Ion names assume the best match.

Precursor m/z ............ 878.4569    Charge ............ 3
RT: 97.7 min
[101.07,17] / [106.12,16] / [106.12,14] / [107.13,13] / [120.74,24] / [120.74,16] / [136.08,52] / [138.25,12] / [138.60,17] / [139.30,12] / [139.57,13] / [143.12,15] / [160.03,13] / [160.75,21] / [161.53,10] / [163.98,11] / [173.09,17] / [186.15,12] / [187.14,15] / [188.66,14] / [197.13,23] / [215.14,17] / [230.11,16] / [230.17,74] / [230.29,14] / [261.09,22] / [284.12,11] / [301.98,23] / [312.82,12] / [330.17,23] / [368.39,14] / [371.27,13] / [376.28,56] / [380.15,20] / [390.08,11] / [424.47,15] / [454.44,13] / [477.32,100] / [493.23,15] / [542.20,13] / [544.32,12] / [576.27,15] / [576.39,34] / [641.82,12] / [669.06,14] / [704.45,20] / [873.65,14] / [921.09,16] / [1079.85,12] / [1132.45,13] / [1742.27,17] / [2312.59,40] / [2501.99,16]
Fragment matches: 376.28: y1+; 477.32: y2+; 576.39: y3+; 704.45: y4+; 215.14: b2+; 330.17: b3+; 493.23: b4+; 197.13: b2-H2O+; 187.14: a2+; 380.15: internal TDY; 101.07: immonium Q; 136.08: immonium Y; 230.17: cleaved tag
Possible peptides:
1) ITDYLTQYSGITAEIMEQVTK[TMT6plex] | strong
Chemical formula: C114[13C]4H190N25[15N]O39S; Calculated monoisotopic mass: 2632.3509 Da; Protein: LD29573p (Rexo5, Q9VRX7); Taxon: Drosophila melanogaster; Residues the ladder does not order: I1-T2, L5-E17

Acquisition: The sample material stems from Drosophila melanogaster. Experimental condition: material: whole embryos; time: 3-5 h after egg laying (post-MZT); extract: iPOND streptavidin pull-down of EdU-labelled nascent chromatin; multiplexed conditions: EdU pulse and thymidine chase replicates. Peptides were produced with trypsin as the protease. Method used for fragmentation: HCD.